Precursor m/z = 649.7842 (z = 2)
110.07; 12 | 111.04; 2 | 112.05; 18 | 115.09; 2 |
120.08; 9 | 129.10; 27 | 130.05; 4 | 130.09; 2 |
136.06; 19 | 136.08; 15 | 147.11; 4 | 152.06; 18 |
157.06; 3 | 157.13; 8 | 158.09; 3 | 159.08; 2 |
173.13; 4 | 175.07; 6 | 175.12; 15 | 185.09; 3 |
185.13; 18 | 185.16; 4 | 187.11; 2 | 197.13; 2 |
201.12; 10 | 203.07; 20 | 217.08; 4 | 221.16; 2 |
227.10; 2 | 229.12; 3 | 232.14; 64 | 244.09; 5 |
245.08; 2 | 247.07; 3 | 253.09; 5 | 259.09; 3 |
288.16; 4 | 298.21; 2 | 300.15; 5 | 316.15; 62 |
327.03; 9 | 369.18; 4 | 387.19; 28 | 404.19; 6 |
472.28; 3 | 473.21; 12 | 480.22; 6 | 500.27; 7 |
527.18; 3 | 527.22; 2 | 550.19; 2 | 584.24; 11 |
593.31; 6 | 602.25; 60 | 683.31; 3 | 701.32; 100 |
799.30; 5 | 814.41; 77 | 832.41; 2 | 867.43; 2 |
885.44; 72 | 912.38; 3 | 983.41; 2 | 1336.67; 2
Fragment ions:
m/z 157.13: int. IA-CO
m/z 158.09: y1-NH3
m/z 175.07: a2
m/z 175.12: y1
m/z 185.13: int. IA
m/z 201.12: int. DI-CO
m/z 203.07: b2
m/z 229.12: int. DI
m/z 232.14: y2
m/z 288.16: a3
m/z 298.21: int. IAL
m/z 300.15: int. DIA
m/z 316.15: b3
m/z 369.18: b4-H2O
m/z 387.19: b4
m/z 404.19: y4
m/z 472.28: a5
m/z 473.21: y5-H3PO4
m/z 500.27: b5
m/z 602.25: y6-H3PO4
m/z 701.32: y7-H3PO4
m/z 799.30: y7
m/z 814.41: y8-H3PO4
m/z 885.44: y9-H3PO4
m/z 912.38: y8
m/z 983.41: y9
Rank 1: SDIALVES[+79.9663]GDGR
Match confidence: 0.99
Elemental formula: C49H84N15O24P
Precursor error: -1.0 ppm
Matched intensity: 73%
Cleavages seen: 7 of 11
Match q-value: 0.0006
Protein match: Serine incorporator (A0A913X203)
Location: 362-373
Organism: Exaiptasia diaphana
Measured neutral mass: 1297.554 Da
Order not shown by the fragments: S1-D2, V6-S8, G9-D10

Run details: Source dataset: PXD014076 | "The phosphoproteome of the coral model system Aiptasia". organism=Exaiptasia diaphana. Recorded for this sample: material: whole anemones; extract: TiO2 phosphopeptide enrichment after high pH fractionation. The protease used was trypsin. Charge deconvolution was applied to those fragments whose charge was readable.